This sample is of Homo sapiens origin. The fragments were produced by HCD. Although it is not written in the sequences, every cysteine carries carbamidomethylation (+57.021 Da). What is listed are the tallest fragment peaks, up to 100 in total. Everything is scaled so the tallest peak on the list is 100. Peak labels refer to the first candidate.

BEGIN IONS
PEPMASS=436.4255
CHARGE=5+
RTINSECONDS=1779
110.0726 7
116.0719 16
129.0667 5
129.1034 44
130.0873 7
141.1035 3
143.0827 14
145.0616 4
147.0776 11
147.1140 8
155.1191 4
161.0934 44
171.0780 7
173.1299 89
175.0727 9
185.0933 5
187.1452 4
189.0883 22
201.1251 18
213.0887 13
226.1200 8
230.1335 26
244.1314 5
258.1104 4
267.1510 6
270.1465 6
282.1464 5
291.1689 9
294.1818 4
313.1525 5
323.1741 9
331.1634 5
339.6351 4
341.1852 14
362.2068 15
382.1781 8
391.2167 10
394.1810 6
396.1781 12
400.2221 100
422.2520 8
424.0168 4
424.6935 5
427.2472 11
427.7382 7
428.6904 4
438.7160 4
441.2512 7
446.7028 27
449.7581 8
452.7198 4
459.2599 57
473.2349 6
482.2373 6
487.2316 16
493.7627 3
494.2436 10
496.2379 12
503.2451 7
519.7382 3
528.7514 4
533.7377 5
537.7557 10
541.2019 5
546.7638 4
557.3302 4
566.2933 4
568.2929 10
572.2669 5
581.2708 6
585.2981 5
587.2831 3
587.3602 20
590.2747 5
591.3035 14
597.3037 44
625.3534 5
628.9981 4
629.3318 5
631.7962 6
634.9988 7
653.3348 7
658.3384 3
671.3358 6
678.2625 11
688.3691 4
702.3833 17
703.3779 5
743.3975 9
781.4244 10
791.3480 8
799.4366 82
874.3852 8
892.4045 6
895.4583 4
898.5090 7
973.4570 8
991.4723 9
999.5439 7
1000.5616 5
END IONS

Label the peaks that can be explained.
110.0726 imm H; 129.0667 int(AG); 129.1034 y1-18; 130.0873 y1-17; 145.0616 int(GS); 147.0776 int(SS-28); 147.1140 y1; 161.0934 a2; 171.0780 b2-18; 173.1299 int(SL-28); 175.0727 int(SS); 185.0933 int(PD-28); 189.0883 b2; 201.1251 int(SL); 213.0887 int(PD); 226.1200 int(PAG); 230.1335 y5^2; 244.1314 int(DK); 258.1104 b3-18; 267.1510 y8^3; 291.1689 y3; 294.1818 y6^2; 313.1525 int(PAGS); 341.1852 int(PDK); 362.2068 y4; 391.2167 y8-18^2; 400.2221 y8^2; 441.2512 y5-18; 449.7581 y9^2; 459.2599 y5; 533.7377 b10^2; 568.2929 y16^3; 581.2708 b11-18^2; 587.3602 y6; 590.2747 b11^2; 597.3037 y17^3; 625.3534 y12^2; 631.7962 b12-18^2; 634.9988 y18^3; 702.3833 y7; 781.4244 y8-18; 799.4366 y8; 895.4583 y17^2; 898.5090 y9

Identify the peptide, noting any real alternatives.
TSSLSSNHDHLTVPDKPAGSK
Conf.: 99%